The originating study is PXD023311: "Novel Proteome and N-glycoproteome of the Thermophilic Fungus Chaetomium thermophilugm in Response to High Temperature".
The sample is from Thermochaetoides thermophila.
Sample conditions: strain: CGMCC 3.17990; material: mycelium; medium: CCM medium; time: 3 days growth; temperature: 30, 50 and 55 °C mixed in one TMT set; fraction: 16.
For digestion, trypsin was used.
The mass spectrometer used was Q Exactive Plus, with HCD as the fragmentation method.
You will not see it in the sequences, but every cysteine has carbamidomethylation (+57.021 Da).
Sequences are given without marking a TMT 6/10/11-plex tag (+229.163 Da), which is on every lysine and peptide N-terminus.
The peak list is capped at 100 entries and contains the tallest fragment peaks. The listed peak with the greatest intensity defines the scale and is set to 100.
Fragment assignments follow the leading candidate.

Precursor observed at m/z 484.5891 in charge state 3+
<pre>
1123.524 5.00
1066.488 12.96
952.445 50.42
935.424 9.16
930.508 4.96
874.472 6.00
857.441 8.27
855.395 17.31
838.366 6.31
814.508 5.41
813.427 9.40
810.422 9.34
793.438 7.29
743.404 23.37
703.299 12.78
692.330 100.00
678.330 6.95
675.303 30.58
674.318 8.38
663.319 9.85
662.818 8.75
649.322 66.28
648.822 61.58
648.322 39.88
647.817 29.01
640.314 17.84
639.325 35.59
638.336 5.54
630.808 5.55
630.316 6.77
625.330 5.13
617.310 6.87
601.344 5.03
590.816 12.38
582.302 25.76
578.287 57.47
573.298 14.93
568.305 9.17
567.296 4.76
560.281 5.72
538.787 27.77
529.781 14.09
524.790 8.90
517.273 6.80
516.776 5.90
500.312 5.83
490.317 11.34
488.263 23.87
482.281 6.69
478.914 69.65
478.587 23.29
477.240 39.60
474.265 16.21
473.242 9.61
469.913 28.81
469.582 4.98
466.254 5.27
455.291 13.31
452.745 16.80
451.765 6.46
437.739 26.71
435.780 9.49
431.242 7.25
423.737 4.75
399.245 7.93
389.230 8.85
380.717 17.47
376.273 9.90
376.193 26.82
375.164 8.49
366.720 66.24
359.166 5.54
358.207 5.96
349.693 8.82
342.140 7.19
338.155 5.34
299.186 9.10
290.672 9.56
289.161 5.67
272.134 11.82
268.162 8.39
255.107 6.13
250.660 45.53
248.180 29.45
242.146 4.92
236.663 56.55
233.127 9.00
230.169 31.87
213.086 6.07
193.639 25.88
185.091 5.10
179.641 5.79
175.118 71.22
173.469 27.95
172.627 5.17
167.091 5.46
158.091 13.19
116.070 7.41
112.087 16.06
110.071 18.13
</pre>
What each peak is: 692.330 y6 | 175.118 y1 | 478.914 parent-NH3^3+ | 578.287 y5 | 952.445 y8 | 250.660 b2^2+ | 477.240 y4 | 639.325 b9^2+ | 230.169 whole tag | 675.303 y6-NH3 | 538.787 b7^2+ | 376.193 y3 | 437.739 b5^2+ | 193.639 b1^2+ | 582.302 b8^2+ | 488.263 b6^2+ | 743.404 b4-NH3 | 478.587 parent-H2O^3+ | 380.717 b4^2+ | 855.395 y7 | 112.087 immonium R-NH3 | 573.298 b8-H2O^2+ | 529.781 b7-H2O^2+ | 158.091 y1-NH3 | 1066.488 y9 | 272.134 y2-NH3 | 290.672 b3-NH3^2+ | 935.424 y8-NH3 | 299.186 b3^2+ | 375.164 NPY internal | 674.318 y6-H2O | 857.441 b5-NH3 | 630.316 b9-H2O^2+ | 838.366 y7-NH3 | 874.472 b5 | 500.312 b2 | 560.281 y5-H2O | 289.161 y2 | 630.808 b9-NH3^2+ | 359.166 y3-NH3 | 338.155 y6-NH3^2+ | 242.146 b2-NH3^2+
Peptide: RNPYNTTSNR
Confidence: confident
PTMs: only the fixed ones | Elemental formula: C57[13C]4H99N20[15N]O20 | Theoretical neutral mass: 1450.7480 Da | Bond coverage: 9 of 9 | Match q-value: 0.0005 | Order not fixed by the main ion series: none